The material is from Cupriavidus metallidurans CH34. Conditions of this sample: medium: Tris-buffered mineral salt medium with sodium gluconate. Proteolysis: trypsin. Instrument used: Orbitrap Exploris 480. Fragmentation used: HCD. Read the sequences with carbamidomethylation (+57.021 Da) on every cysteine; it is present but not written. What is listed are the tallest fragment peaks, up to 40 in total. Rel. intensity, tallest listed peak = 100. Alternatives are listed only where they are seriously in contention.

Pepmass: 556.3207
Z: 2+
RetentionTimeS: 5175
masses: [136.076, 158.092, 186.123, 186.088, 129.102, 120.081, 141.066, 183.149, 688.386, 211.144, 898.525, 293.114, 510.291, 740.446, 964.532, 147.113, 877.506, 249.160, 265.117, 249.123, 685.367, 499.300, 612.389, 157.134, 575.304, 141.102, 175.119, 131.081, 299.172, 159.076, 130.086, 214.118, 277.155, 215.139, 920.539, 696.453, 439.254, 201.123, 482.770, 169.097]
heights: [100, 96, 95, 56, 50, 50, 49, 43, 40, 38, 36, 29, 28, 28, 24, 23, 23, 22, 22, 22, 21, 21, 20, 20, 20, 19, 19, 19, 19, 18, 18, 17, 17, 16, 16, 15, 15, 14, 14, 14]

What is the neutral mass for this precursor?
The calculation (m/z − 1.00728) × 2 returns 1110.627 Da.

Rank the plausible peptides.
NVPLIADIEK, almost certain, 99%

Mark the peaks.
y1-H2O at 129.102, y1-NH3 at 130.086, y1 at 147.113, a2 at 186.123, b2 at 214.118, y9^2+ at 499.300, int. PLIAD at 510.291, y5 at 575.304, y6 at 688.386, y8 at 898.525

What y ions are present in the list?
y1, y5, y6, y8 and y9.